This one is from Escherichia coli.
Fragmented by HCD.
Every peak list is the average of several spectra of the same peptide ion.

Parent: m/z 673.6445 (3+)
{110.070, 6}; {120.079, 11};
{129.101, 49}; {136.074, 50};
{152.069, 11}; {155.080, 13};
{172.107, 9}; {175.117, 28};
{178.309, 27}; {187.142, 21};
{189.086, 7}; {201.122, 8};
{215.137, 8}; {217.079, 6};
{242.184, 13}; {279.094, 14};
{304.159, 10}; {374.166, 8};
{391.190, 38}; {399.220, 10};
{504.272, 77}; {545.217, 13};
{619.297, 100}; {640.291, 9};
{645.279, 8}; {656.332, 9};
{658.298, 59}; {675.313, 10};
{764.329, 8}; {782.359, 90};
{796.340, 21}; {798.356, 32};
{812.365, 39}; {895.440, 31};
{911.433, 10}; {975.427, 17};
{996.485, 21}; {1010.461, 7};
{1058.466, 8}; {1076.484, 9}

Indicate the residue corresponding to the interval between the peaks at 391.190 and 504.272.
The two peaks differ by 113.082; this matches leucine or isoleucine (L/I), residue mass 113.084.

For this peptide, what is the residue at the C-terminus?
Arginine (R).

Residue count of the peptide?
Number of residues: 17.

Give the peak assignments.
y1 +R (175.117); y2 +E (304.159); y3 +S (391.190); y4 +L (504.272); y5 +D (619.297); y6 +Y (782.359); y7 +L (895.440); y8 +T (996.485); b2 +LK (242.184); b6 (658.298); b8 +PG (812.365); y3-NH3 (374.166); b6-H2O (640.291); int. PG (155.080); int. TL-CO (187.142); int. SE-CO (189.086); int. LS (201.122); int. TL (215.137); int. SE (217.079); int. YD (279.094); immonium Y (136.074)

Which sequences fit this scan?
LKDGEDPGY(+47.98)TLYDLSER
P(correct): 99%

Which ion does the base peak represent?
The peak at m/z 619.297 is assigned to y5, which represents the last 5 residues (DLSER), charge 1+.

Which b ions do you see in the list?
b2, b6 and b8.

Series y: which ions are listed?
y1, y2, y3, y4, y5, y6, y7 and y8.